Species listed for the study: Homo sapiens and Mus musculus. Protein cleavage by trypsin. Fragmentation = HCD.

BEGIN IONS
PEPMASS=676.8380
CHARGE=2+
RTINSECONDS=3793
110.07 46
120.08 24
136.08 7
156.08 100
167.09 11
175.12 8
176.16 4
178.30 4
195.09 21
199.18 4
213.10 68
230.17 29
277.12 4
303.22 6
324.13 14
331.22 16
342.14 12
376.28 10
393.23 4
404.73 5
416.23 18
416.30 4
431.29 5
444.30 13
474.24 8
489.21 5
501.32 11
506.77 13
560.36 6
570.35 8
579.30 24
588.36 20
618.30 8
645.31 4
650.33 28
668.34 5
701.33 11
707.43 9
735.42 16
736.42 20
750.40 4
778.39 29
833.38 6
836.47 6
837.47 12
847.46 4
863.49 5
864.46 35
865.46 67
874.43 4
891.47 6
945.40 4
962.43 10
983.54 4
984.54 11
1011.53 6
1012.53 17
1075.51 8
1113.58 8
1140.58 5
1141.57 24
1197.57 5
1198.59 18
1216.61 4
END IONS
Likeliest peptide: [TMT6plex]-TLGSFEFEGH
Assignment confidence: confident, 99%
Modified residues: a TMT 6/10/11-plex tag on the N-terminus
Elemental formula: C59[13C]4H90N13[15N]O19
Calculated monoisotopic mass: 1351.6611 Da
Precursor mass error: +0.2 ppm
Explained intensity: 52%
Bonds covered: 9 of 9
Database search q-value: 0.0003
Observed mass: 1351.661 Da
Termini: one end was not made by the enzyme
Fragment assignments: imm(H) (110.07), imm(F) (120.08), y1 (156.08), y2-H2O (195.09), y2 (213.10), cleaved tag (230.17), internal-FE (277.12), a1 (303.22), y3-H2O (324.13), b1 (331.22), y3 (342.14), b2 (444.30), y4 (489.21), b3 (501.32), a4 (560.36), b4-H2O (570.35), b4 (588.36), a5 (707.43), b5 (735.42), a6 (836.47), b6 (864.46), a7 (983.54), b7 (1011.53), b8 (1140.58)